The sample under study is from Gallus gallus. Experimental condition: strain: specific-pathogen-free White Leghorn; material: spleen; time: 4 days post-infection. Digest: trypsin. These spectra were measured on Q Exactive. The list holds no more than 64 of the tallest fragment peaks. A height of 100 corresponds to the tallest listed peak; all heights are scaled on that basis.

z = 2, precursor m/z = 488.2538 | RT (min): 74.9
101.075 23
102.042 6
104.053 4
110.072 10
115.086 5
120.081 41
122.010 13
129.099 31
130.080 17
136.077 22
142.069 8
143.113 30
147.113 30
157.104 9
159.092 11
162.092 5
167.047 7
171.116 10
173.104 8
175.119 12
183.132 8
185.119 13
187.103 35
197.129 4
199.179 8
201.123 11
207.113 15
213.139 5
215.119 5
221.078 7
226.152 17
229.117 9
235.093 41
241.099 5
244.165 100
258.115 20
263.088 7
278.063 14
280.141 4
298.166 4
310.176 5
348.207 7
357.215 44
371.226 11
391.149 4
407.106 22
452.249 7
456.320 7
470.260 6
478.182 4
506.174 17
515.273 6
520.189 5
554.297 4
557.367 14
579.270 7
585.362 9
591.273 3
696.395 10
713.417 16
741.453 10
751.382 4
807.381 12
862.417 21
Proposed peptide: LC(mmts)QEVLPK
Probability: 99%
Alternative assignments: none found
Mods: methylthio (MMTS) blocking on C2
Molecular formula: C42H74N10O12S2
Matched intensity: 39%
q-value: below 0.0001
Order not shown by the fragments: V5-L6
Fragment matches: 147.113 is y1, 235.093 is a2, 244.165 is y2, 263.088 is b2, 348.207 is y6-H2O²⁺, 357.215 is y6²⁺, 391.149 is b3, 407.106 is int C(mmts)QE, 456.320 is y4, 470.260 is int QEVL, 506.174 is int C(mmts)QEV, 520.189 is b4, 585.362 is y5, 696.395 is y6-NH3, 713.417 is y6, 862.417 is y7